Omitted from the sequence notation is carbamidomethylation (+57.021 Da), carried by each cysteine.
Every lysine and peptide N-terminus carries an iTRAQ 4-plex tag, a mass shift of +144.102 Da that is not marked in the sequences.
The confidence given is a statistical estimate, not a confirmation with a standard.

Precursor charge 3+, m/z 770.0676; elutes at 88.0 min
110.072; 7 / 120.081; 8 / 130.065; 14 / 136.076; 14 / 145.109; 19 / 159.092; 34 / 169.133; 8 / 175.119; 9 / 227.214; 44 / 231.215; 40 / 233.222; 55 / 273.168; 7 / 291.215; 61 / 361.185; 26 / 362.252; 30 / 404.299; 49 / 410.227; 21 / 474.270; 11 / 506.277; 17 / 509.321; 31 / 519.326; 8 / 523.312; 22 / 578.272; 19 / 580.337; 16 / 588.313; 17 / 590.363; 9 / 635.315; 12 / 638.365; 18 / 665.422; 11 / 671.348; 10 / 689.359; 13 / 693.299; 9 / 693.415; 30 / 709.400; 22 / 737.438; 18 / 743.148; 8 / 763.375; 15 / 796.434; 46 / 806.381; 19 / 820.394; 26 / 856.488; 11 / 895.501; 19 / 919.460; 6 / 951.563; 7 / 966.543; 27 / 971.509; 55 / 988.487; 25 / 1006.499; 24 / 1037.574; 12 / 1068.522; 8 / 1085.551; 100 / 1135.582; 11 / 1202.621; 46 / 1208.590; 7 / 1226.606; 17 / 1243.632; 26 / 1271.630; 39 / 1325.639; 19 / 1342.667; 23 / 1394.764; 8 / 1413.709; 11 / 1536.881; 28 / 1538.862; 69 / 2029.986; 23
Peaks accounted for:
y1 291.215
y2 362.252
y3 509.321
y4 638.365
y5 709.400
y6 796.434
y7 895.501
y8 966.543
y9 1037.574
b1 273.168
b2 410.227
b3 523.312
b4 580.337
b5 693.415
b6 856.488
b7 971.509
b8 1085.551
b9 1271.630
b10 1342.667
b11 1413.709
b8-NH3 1068.522
b10-NH3 1325.639
a5 665.422
a9 1243.632
imm. H 110.072
imm. F 120.081
imm. Y 136.076
imm. W 159.092
whole tag 145.109
Hits:
#1 QHIGLYDNWAAVSAEFAK: 99%
Modifications: only the fixed ones; Elemental formula: C101[13C]6H158N26[15N]2O29; Share of listed intensity explained: 51%; Observed mass: 2307.181 Da; Order not shown by the fragments: none

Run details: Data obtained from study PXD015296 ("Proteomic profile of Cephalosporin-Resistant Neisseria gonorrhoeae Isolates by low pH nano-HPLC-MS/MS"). Organism: Neisseria gonorrhoeae. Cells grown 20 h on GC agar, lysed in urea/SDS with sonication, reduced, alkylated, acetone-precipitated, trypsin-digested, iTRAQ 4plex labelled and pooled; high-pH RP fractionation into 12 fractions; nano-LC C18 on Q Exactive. Sample conditions: material: cells; medium: GC agar; time: 20 h growth; extract: whole-cell lysate, tryptic peptides; itraq channels: reference strain ATCC 49226 (114) and three cephalosporin-resistant clinical isolates (115, 116, 117). enzyme=trypsin. Instrument used: Q Exactive.